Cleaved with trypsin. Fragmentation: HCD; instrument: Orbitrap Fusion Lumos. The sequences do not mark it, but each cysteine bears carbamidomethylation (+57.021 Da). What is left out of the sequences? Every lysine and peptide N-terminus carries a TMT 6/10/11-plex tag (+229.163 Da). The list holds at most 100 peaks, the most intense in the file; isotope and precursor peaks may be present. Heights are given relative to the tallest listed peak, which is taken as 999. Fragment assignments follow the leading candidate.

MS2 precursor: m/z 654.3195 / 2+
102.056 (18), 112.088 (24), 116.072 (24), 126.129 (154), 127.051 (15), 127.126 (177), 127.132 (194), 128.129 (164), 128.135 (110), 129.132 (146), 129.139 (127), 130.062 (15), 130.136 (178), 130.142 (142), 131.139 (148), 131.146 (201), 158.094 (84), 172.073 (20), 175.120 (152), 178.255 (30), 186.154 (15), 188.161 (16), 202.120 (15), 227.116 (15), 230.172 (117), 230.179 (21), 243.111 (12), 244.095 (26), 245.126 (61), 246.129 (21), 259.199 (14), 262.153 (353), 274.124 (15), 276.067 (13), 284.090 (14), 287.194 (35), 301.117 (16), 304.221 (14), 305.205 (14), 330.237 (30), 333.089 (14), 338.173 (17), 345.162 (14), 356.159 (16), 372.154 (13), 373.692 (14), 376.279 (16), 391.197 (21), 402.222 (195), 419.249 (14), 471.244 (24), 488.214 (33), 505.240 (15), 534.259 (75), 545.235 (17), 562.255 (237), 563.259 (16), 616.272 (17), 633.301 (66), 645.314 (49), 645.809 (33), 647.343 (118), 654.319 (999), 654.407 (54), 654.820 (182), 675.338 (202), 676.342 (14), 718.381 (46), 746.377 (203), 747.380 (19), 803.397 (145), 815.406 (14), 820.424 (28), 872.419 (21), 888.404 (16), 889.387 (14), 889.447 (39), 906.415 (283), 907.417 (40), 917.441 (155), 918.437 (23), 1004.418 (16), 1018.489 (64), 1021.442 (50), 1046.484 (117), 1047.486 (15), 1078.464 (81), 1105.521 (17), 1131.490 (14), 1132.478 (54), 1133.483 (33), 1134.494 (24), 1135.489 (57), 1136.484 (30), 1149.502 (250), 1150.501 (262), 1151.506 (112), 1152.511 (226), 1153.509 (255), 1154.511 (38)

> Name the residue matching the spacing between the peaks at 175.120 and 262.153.
Taking the difference yields 87.033, in agreement with serine (S), residue mass 87.032.

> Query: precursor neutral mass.
In daltons, 1306.624, from (m/z − 1.00728) × 2.

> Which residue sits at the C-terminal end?
The residue is arginine (R).

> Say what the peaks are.
654.319 parent++, 262.153 y2, 906.415 y8, 562.255 b3, 746.377 b5, 675.338 b4, 131.146 reporter ion, 402.222 b2, 127.132 reporter ion, 654.820 parent++ M+1, 130.136 reporter ion, 127.126 reporter ion, 128.129 reporter ion, 917.441 b7, 126.129 reporter ion, 175.120 y1, 131.139 reporter ion, 129.132 reporter ion, 803.397 b6, 130.142 reporter ion, 129.139 reporter ion, 647.343 a4, 1046.484 b8, 230.172 intact tag, 128.135 reporter ion, 158.094 y1-NH3, 534.259 a3, 633.301 y6, 1018.489 a8, 245.126 y2-NH3, 1021.442 y9, 645.314 parent-H2O++, 718.381 a5, 907.417 y8 M+1, 889.447 a7, 287.194 b1, 645.809 parent-H2O++ M+1, 488.214 y4-NH3, 244.095 internal-NE, 112.088 imm(R-NH3), 918.437 b7 M+1, 246.129 internal-CL-CO, 391.197 y3, 172.073 internal-GN, 747.380 b5 M+1, 102.056 imm(E), 545.235 y5-NH3, 616.272 y6-NH3, 301.117 internal-GNE, 563.259 b3 M+1, 1004.418 y9-NH3, 888.404 y8-H2O, 1047.486 b8 M+1, 505.240 y4, 274.124 internal-CL, 676.342 b4 M+1, 345.162 internal-CLA, 259.199 a1, 889.387 y8-NH3, 373.692 y7++, 372.154 internal-AGNE, 276.067 internal-DC, 243.111 internal-AGN

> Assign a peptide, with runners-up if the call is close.
1. GDCLAGNESR	near certain, 99%

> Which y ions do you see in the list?
y1, y2, y3, y4, y6, y7, y8 and y9.

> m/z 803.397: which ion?
At m/z 803.397: b6, corresponding to the first 6 residues (GDCLAG), charge 1+.

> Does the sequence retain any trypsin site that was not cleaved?
No missed sites.

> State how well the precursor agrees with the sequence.
Using the theoretical m/z of 654.3142, one obtains an error of +8.1 ppm.